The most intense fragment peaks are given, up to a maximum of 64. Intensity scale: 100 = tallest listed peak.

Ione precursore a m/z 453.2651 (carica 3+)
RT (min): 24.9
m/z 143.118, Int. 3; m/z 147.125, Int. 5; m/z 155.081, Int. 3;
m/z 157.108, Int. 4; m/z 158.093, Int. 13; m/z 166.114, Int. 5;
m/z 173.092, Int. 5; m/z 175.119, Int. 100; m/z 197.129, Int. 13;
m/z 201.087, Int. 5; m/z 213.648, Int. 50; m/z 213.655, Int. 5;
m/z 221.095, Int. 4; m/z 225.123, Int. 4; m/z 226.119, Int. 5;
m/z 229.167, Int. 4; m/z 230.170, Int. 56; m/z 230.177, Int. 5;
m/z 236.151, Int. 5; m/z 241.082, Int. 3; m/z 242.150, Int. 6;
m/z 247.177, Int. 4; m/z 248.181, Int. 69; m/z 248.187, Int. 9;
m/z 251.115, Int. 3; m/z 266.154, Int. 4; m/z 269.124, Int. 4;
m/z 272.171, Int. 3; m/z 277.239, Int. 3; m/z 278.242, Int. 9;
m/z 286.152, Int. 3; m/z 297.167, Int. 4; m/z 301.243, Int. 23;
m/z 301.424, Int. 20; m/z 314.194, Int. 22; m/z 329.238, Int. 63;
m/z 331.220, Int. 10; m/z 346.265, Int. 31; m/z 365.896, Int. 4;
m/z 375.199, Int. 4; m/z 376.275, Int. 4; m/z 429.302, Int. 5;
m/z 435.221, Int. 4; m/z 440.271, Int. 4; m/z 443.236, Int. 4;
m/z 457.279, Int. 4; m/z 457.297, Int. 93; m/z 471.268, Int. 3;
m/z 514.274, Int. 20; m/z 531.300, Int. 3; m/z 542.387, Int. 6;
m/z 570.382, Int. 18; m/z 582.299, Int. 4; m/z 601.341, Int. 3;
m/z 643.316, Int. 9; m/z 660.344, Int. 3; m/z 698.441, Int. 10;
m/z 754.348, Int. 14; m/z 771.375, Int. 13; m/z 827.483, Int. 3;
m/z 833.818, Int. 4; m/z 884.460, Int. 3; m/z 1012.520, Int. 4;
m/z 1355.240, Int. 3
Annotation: 157.108 -> y1-18; 158.093 -> y1-17; 166.114 -> y2^2; 173.092 -> int. EA-28; 175.119 -> y1; 201.087 -> int. EA; 230.170 -> intact tag; 242.150 -> int. QL; 266.154 -> y4^2; 286.152 -> int. ER; 301.243 -> a1; 314.194 -> y2-17; 329.238 -> b1; 331.220 -> y2; 429.302 -> a2; 440.271 -> b2-17; 443.236 -> y3-17; 457.297 -> b2; 514.274 -> y4-17; 531.300 -> y4; 542.387 -> a3; 570.382 -> b3; 643.316 -> y5-17; 660.344 -> y5; 698.441 -> b4; 771.375 -> y6-17; 827.483 -> b5; 884.460 -> y7-17; 1012.520 -> y8-17
Interpretation: (tmt)-VQLQEAERR
ID confidence: 0.99
Next best: -
Modifications: a TMT 6/10/11-plex tag on the N-terminus
Elemental formula: C54[13C]4H101N18[15N]O18
Mass error: +4.3 ppm
Intensity explained: 62%
Bond coverage: 7 of 8
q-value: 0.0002
Residues the ladder does not order: A6-E7

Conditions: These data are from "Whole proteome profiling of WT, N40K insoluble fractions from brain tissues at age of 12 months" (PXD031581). The material is from Mus musculus. Sample conditions: run type: fraction series; material: hippocampus; time: 12 months of age; extract: RIPA-insoluble fraction (8 M urea, 2% SDS); tmt mix: wild type and N40K transgenic; fraction: 36. Digestion: trypsin. These are HCD spectra acquired on Q Exactive HF.